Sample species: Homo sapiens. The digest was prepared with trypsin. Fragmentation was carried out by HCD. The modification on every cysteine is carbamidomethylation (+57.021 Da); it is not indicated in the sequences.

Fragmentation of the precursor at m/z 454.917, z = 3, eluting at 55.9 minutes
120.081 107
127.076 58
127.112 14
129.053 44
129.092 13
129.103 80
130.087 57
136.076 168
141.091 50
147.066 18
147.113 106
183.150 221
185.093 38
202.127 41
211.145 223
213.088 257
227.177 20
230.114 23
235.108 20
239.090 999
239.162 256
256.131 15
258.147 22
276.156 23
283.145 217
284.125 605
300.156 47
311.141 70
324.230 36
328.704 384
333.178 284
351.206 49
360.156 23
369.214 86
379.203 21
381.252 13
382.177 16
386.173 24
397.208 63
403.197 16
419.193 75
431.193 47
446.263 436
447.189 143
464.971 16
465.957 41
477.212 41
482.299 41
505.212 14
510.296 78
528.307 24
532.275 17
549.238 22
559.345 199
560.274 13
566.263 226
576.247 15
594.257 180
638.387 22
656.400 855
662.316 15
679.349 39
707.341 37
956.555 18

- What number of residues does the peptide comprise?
  Length: 12 residues.

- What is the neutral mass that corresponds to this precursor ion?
  1361.729 Da, from (m/z − 1.00728) × 3.

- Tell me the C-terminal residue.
  K, that is, lysine.

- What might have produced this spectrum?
  YFPDAIPLIGEK [confident, 99%]

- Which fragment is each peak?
  147.113,y1
276.156,y2
333.178,y3
446.263,y4
559.345,y5
656.400,y6
328.704,y6^2
311.141,b2
594.257,b5
707.341,b6
129.103,y1-H2O
130.087,y1-NH3
258.147,y2-H2O
638.387,y6-H2O
505.212,b4-H2O
576.247,b5-H2O
283.145,a2
566.263,a5
679.349,a6
183.150,internal-IP-CO
185.093,internal-PD-CO
211.145,internal-IP
213.088,internal-PD
227.177,internal-LI
284.125,internal-PDA
300.156,internal-DAI
324.230,internal-IPL
360.156,internal-FPD
381.252,internal-PLIG
397.208,internal-PDAI
431.193,internal-FPDA
510.296,internal-PLIGE
120.081,immonium F
136.076,immonium Y

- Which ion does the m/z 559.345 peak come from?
  Ion: y5. m/z: 559.345. Corresponds to the last 5 residues (LIGEK), charge 1+.

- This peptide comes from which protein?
  Kynurenine 3-monooxygenase (KMO, O15229), residues 260 to 271.

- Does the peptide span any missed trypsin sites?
  There are none.

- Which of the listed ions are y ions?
  y1, y2, y3, y4, y5 and y6.